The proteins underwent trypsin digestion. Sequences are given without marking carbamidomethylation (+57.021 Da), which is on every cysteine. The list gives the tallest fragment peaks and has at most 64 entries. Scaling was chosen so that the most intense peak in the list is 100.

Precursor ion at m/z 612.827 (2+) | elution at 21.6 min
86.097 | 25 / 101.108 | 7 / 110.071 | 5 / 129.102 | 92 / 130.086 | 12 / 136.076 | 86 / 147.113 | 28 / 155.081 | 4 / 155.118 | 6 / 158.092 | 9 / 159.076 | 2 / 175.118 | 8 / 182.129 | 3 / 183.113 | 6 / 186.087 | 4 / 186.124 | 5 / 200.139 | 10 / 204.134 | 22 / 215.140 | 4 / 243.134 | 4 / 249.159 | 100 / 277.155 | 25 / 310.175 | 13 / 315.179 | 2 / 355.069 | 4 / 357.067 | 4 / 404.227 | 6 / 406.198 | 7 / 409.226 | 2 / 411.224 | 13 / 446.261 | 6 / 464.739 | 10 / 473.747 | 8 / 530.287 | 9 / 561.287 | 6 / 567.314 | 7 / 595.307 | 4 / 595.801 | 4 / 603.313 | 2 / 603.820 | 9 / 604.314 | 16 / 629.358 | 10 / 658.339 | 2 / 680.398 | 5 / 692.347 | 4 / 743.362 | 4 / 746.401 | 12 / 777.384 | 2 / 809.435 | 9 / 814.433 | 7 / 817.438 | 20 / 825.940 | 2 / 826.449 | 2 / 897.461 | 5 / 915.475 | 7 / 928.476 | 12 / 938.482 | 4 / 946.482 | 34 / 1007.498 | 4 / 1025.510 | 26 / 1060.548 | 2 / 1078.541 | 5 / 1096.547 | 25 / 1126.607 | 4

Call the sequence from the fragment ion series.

For precursor m/z 612.827 and charge 2+: neutral mass 1223.639 Da.

In the y series, reading runs from the C-terminus and begins at water plus a proton (19.018):
y1 147.113: +128.095 = K
y2 310.175: +163.062 = Y
y3 411.224: +101.049 = T
y? 567.314: +156.090 = a gap, perhaps R, or G + V
y? 680.398: +113.084 = L/I
y? 809.435: +129.037 = E
y? 938.482: +129.047 = E
y? 1025.510: +87.028 = S
y? 1096.547: +71.037 = A
Delta (MH+ - last y): 128.10 = K

The b ladder begins at 1.007 (a proton) and is read from the N-terminus:
b2 200.139: +199.132 = a gap, perhaps A + K
b? 658.339: +458.200 = a gap, left open
b? 814.433: +156.094 = a gap, perhaps R, or G + V
b? 915.475: +101.042 = T
b? 1078.541: +163.066 = Y
From the last b ion to the whole peptide (MH+ - H2O): 128.10 = K

That gives KASEEL<gap 156.094>TYK; these steps do not settle the rest. Read L as L or I.

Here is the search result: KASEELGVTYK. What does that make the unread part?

156.094: GV, 156.090 by calculation
Whole peptide: calculated 1223.640 Da, measured 1223.639.

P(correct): 99%
What each peak is:
m/z 129.102: y1-H2O
m/z 136.076: imm. Y
m/z 147.113: y1
m/z 1025.510: y9
m/z 1096.547: y10
m/z 86.097: imm. L/I
m/z 604.314: p-NH3++
m/z 310.175: y2
m/z 411.224: y3
m/z 130.086: y1-NH3
m/z 200.139: b2
m/z 603.820: p-H2O++
m/z 809.435: y7
m/z 814.433: b8
m/z 101.108: a1
m/z 567.314: y5
m/z 915.475: b9
m/z 183.113: b2-NH3
m/z 1078.541: b10
m/z 680.398: y6
m/z 897.461: b9-H2O
m/z 215.140: internal EL-CO
m/z 1007.498: y9-H2O
m/z 243.134: internal EL
m/z 938.482: y8
m/z 182.129: b2-H2O
m/z 658.339: b6
m/z 159.076: internal AS